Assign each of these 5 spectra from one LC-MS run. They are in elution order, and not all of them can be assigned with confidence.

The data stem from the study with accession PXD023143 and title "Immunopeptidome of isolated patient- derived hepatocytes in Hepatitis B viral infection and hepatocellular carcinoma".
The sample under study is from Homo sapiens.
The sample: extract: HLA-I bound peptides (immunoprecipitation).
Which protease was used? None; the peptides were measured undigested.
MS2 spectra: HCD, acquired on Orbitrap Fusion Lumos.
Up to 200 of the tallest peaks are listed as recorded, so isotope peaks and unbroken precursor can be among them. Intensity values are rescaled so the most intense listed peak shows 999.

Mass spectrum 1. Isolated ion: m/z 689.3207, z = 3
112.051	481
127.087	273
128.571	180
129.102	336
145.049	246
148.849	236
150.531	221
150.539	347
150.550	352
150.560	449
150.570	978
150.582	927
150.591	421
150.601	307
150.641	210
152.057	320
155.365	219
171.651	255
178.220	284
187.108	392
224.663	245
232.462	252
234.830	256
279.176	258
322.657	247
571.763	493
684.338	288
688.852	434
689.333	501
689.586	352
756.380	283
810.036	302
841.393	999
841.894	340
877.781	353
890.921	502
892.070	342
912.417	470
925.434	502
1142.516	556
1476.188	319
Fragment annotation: no assignments
Candidate: no confident match

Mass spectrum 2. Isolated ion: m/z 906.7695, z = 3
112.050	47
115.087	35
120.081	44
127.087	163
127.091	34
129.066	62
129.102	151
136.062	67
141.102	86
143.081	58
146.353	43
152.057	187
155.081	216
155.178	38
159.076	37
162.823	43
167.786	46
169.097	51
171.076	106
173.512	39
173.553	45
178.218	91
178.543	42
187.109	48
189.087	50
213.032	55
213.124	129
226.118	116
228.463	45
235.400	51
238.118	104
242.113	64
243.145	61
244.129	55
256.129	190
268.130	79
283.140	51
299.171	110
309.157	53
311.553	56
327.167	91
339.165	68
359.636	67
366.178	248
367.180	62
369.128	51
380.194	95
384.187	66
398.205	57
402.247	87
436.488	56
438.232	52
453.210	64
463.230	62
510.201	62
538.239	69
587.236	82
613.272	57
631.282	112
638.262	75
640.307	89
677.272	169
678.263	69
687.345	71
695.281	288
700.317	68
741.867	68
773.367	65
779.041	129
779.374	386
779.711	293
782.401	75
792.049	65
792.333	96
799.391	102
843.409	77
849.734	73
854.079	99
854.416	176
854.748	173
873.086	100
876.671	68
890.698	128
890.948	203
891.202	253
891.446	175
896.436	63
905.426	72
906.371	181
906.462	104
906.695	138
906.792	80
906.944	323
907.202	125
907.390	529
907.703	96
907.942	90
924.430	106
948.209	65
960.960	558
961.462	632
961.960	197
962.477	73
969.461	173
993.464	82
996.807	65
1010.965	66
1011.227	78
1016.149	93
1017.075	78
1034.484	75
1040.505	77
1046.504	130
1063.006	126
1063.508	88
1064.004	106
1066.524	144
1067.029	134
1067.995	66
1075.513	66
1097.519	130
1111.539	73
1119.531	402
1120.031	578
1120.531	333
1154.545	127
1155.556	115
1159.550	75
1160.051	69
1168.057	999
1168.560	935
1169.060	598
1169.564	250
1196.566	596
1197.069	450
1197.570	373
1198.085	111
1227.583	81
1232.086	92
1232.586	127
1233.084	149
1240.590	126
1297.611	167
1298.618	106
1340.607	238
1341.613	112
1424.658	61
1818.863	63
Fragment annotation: no assignments
Candidate: unassigned

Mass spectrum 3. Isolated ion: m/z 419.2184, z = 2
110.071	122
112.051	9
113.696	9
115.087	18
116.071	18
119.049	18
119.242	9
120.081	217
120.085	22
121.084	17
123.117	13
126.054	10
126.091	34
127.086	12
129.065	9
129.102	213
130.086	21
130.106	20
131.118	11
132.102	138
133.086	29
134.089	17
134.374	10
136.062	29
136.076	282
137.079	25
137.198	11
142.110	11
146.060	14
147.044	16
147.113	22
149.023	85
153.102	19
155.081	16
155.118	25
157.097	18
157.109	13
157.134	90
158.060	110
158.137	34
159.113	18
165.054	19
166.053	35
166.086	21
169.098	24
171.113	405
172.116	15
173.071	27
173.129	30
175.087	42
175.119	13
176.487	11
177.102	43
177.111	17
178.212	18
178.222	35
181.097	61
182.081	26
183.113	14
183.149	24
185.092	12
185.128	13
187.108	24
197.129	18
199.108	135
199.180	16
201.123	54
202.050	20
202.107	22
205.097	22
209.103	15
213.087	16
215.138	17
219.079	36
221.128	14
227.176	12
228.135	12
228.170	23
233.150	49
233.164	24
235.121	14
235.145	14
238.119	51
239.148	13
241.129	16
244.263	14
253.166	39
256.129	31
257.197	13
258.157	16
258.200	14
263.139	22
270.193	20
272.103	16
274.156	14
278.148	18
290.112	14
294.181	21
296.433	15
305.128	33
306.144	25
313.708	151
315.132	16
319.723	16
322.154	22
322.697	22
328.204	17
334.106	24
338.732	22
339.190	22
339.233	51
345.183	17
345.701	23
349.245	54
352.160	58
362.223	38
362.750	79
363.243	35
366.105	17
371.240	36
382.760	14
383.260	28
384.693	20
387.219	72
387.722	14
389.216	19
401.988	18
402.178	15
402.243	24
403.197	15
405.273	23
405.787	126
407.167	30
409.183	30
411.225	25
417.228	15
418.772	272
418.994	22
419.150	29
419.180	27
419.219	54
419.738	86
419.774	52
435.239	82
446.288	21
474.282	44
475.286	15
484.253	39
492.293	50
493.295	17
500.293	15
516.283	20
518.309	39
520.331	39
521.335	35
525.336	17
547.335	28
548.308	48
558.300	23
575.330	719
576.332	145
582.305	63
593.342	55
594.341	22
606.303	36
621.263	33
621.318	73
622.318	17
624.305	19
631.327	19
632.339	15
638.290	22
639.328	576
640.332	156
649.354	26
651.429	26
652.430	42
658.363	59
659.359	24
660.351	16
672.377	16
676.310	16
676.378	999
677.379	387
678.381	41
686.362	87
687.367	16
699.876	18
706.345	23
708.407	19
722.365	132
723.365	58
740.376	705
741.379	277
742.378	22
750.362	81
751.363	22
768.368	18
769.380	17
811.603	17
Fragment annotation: no assignments
Candidate: none found

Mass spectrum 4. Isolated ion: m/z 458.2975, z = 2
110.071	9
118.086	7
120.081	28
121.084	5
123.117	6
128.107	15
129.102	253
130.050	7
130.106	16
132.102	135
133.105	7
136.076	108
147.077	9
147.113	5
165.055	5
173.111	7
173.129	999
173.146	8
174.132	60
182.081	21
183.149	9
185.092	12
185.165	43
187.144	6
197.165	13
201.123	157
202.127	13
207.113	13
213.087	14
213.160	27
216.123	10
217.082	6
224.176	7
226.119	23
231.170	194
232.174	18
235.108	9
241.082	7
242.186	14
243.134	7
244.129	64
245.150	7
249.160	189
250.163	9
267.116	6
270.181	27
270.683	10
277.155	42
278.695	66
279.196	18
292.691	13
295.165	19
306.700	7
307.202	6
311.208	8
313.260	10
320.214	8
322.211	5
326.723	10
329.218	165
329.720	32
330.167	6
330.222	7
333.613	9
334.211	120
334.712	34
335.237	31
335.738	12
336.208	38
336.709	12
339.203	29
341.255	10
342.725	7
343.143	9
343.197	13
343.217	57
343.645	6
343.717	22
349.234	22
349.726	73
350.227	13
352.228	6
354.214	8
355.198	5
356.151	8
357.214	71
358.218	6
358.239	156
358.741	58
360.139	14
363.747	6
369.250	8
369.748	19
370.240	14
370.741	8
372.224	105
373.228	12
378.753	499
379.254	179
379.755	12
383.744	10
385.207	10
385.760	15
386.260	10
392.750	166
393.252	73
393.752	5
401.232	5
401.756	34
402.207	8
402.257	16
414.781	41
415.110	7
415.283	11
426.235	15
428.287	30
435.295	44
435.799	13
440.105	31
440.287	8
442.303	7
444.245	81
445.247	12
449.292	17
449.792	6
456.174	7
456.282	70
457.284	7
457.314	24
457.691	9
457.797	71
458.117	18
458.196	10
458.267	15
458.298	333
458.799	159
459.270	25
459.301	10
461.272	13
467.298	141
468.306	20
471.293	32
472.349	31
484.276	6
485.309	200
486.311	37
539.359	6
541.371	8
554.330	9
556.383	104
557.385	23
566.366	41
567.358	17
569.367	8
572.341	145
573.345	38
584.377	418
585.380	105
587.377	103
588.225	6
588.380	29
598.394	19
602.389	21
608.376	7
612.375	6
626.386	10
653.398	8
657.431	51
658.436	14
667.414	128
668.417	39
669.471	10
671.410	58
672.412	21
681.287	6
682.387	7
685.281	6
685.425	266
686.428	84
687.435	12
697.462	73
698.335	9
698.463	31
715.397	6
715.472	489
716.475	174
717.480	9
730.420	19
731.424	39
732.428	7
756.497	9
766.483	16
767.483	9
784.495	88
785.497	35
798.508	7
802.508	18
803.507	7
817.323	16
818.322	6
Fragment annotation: {"132.102": "y1", "231.170": "y2", "472.349": "y4", "587.377": "y5", "715.472": "y6", "358.239": "y6²⁺", "414.781": "y7²⁺", "201.123": "b2", "329.218": "b3", "444.245": "b4", "572.341": "b5", "685.425": "b6", "343.217": "b6²⁺", "784.495": "b7", "392.750": "b7²⁺", "213.160": "y2-H2O", "569.367": "y5-H2O", "697.462": "y6-H2O", "349.234": "y6-H2O²⁺", "349.726": "y6-NH3²⁺", "311.208": "b3-H2O", "426.235": "b4-H2O", "554.330": "b5-H2O", "667.414": "b6-H2O", "334.211": "b6-H2O²⁺", "766.483": "b7-H2O", "383.744": "b7-H2O²⁺", "173.129": "a2", "657.431": "a6", "756.497": "a7", "449.292": "p-H2O²⁺", "458.298": "p²⁺", "242.186": "internal IK", "244.129": "internal KD", "341.255": "internal KIV", "357.214": "internal IKD", "372.224": "internal KDK", "456.282": "internal DKIV", "485.309": "internal IKDK", "133.105": "y1 M+1", "174.132": "a2 M+1", "202.127": "b2 M+1", "232.174": "y2 M+1", "330.222": "b3 M+1", "334.712": "b6-H2O²⁺ M+1", "343.717": "b6²⁺ M+1", "350.227": "y6-NH3²⁺ M+1", "358.218": "internal IKD M+1", "358.741": "y6²⁺ M+1", "373.228": "internal KDK M+1", "393.252": "b7²⁺ M+1", "393.752": "b7²⁺ M+2", "415.283": "y7²⁺ M+1", "445.247": "b4 M+1", "449.792": "p-H2O²⁺ M+1", "457.284": "internal DKIV M+1", "458.799": "p²⁺ M+1", "459.301": "p²⁺ M+2", "486.311": "internal IKDK M+1", "573.345": "b5 M+1", "588.380": "y5 M+1", "658.436": "a6 M+1", "668.417": "b6-H2O M+1", "686.428": "b6 M+1", "687.435": "b6 M+2", "698.463": "y6-H2O M+1", "716.475": "y6 M+1", "717.480": "y6 M+2", "767.483": "b7-H2O M+1", "785.497": "b7 M+1"}
Candidate: SIKDKIVL (highly likely)
Modified residues: none; Calculated mass: 914.5801 Da; Mass error: +0.4 ppm

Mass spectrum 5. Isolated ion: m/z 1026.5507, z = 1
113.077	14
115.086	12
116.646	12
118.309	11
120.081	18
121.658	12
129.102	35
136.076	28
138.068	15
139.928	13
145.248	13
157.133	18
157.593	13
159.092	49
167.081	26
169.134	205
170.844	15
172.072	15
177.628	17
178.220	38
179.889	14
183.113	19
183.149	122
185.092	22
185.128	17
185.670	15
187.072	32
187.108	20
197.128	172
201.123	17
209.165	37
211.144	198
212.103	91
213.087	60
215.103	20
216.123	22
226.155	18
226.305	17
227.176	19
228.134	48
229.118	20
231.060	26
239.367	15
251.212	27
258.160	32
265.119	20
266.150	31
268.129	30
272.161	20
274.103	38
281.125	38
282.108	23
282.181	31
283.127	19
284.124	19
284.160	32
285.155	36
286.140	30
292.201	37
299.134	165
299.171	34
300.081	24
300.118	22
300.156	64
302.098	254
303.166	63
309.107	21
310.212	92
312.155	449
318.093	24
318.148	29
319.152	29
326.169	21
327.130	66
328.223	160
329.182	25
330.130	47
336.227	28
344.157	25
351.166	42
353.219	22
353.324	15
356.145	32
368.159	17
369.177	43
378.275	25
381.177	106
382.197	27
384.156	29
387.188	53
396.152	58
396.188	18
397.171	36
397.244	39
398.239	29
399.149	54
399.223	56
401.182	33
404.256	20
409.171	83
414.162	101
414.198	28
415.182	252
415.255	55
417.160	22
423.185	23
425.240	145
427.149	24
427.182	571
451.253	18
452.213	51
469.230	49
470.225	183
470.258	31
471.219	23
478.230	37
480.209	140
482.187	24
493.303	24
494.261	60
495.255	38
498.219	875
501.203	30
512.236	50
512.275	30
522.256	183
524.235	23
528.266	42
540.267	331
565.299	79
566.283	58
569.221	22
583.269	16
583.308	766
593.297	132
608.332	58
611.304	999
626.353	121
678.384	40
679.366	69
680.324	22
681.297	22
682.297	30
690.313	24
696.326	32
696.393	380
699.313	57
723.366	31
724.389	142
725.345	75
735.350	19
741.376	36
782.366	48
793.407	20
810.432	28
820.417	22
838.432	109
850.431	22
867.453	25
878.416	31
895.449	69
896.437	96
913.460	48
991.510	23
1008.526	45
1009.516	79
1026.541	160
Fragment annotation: {"303.166": "y3", "913.460": "y9", "211.144": "b2", "310.212": "b3", "425.240": "b4", "540.267": "b5", "611.304": "b6", "724.389": "b7", "838.432": "b8", "895.449": "b9", "285.155": "y3-H2O", "398.239": "y4-H2O", "470.258": "y5-NH3", "896.437": "y9-NH3", "522.256": "b5-H2O", "593.297": "b6-H2O", "820.417": "b8-H2O", "183.149": "a2", "397.244": "a4", "512.275": "a5", "583.308": "a6", "696.393": "a7", "810.432": "a8", "867.453": "a9", "1009.516": "p-NH3", "1026.541": "p", "299.171": "internal AIN", "300.156": "internal DAI", "302.098": "internal DDA", "312.155": "internal PVD", "330.130": "internal VDD", "414.198": "internal DAIN", "415.182": "internal DDAI", "427.182": "internal PVDD", "498.219": "internal PVDDA"}
Candidate: LPVDDAINGL (almost certain)
Modified residues: none; Calculated mass: 1025.5393 Da; Mass error: +4.0 ppm